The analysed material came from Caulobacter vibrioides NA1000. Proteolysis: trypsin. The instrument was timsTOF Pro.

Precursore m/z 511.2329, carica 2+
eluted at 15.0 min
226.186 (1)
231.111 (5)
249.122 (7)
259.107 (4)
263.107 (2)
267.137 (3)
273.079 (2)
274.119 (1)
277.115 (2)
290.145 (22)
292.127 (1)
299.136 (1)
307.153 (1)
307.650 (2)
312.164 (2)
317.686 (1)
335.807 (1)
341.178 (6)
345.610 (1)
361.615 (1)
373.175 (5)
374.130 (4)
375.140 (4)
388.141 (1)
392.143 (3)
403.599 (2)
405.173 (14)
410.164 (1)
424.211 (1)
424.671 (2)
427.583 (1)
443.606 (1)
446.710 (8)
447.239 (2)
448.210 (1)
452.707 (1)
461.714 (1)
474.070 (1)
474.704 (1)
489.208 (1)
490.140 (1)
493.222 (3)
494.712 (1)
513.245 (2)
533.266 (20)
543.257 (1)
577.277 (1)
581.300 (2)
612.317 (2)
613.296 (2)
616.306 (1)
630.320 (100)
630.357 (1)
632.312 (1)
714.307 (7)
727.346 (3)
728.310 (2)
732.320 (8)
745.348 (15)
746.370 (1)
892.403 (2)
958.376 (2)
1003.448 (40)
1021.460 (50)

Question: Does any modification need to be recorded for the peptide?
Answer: No, none to report.

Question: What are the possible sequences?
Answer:
- EFDPKDDR 99%

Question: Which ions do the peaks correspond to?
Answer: 249.122 a2, 259.107 b2-H2O, 267.137 y4++, 277.115 b2, 290.145 y2, 307.153 y5-NH3++, 341.178 DPK internal, 373.175 y6++, 374.130 b3-H2O, 388.141 y3-NH3, 392.143 b3, 405.173 y3, 446.710 y7++, 533.266 y4, 612.317 y5-H2O, 613.296 y5-NH3, 630.320 y5, 714.307 b6-H2O, 727.346 y6-H2O, 728.310 y6-NH3, 732.320 b6, 745.348 y6, 892.403 y7, 1021.460 parent

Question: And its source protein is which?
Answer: Methylmalonyl-CoA mutase (CCNA_02459, A0A0H3C9U4), residues 303 to 310.

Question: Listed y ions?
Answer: y2, y3, y4, y5, y6 and y7.

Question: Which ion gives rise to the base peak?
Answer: The annotation at m/z 630.320 is y5, which stands for the last 5 residues (PKDDR), charge 1+.

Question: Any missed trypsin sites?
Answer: Total missed: 1 (after K5).